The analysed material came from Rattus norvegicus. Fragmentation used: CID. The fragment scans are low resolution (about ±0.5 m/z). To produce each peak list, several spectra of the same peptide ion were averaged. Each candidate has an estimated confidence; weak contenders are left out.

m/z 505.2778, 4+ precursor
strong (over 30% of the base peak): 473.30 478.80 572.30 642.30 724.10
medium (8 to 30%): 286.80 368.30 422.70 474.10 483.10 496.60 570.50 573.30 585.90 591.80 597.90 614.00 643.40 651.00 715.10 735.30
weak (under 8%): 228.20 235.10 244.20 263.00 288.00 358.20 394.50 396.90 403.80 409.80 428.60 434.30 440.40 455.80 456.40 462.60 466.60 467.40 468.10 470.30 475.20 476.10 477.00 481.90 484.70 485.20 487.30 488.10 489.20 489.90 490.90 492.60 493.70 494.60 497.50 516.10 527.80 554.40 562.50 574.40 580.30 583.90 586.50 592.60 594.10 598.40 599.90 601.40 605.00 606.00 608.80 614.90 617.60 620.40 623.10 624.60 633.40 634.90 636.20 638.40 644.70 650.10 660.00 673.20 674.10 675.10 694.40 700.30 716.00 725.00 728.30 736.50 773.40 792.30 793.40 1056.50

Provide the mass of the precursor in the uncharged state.
Applying (m/z − 1.00728) × 4 yields 2017.082 Da.

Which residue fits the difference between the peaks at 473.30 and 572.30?
The gap amounts to 99.00; the matching residue is valine (V) at residue mass 99.07.

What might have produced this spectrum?
VKPIRPIGMFSGYVDNPK (99%)

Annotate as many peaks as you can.
y3 at 358.20 | y4 at 473.30 | y5 at 572.30 | y5^2 at 286.80 | y6 at 735.30 | y6^2 at 368.30 | y7 at 792.30 | y16^3 at 597.90 | b9^2 at 496.60 | b11^2 at 614.00 | b12^2 at 642.30 | b13^2 at 724.10 | b13^3 at 483.10 | b14^2 at 773.40 | b13-18^2 at 715.10 | b10^2 or y10-18^2 at 570.50 | y4 13C at 474.10 | y5 13C at 573.30 | y7 13C at 793.40

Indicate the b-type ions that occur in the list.
b9, b11, b12, b13 and b14.

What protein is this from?
Acyl-coenzyme A synthetase ACSM2, mitochondrial (Acsm2, O70490), residues 414 to 431.